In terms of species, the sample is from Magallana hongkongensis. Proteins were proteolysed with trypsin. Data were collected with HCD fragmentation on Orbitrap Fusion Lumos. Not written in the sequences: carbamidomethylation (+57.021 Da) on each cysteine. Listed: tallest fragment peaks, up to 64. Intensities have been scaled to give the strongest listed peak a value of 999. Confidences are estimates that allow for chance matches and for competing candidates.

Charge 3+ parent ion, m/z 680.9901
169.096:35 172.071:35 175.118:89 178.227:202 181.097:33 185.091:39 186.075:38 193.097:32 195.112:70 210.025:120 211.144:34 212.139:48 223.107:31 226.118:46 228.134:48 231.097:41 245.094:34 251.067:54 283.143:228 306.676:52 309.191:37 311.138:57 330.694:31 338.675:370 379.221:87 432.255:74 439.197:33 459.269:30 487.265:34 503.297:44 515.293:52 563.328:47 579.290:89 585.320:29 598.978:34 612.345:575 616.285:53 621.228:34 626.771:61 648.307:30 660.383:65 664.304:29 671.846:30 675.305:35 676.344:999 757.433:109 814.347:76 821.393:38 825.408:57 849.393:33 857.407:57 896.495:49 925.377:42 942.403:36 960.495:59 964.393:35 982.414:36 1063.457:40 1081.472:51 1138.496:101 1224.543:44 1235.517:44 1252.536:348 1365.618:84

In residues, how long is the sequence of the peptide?
Length: 18 residues.

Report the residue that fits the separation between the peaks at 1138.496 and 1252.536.
Gap: 114.040 | Match: asparagine (N) | Residue mass: 114.043

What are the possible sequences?
1. FYQGFHDSVGNIPM[Oxidation]SVAR	very high

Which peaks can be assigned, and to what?
GN internal (172.07), y1 (175.12), IP internal (211.14), NI internal (228.13), PM[Oxidation] internal (245.09), a2 (283.14), y6-64(2+) (306.68), b2 (311.14), y6(2+) (338.68), y4 (432.26), b3 (439.20), y5-64 (515.29), y5 (579.29), y6-64 (612.35), b11(2+) (626.77), y6 (676.34), y16-17(2+) (857.41), y9-64 (896.50), y9 (960.50), b8-18 (964.39), b9-18 (1063.46), b9 (1081.47), b10 (1138.50), a11 (1224.54), b11-17 (1235.52), b11 (1252.54), b12 (1365.62)

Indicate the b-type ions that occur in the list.
b2, b3, b9, b10, b11 and b12.

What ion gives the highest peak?
m/z 676.344 corresponds to y6, i.e. the last 6 residues (PMSVAR), charge 1+.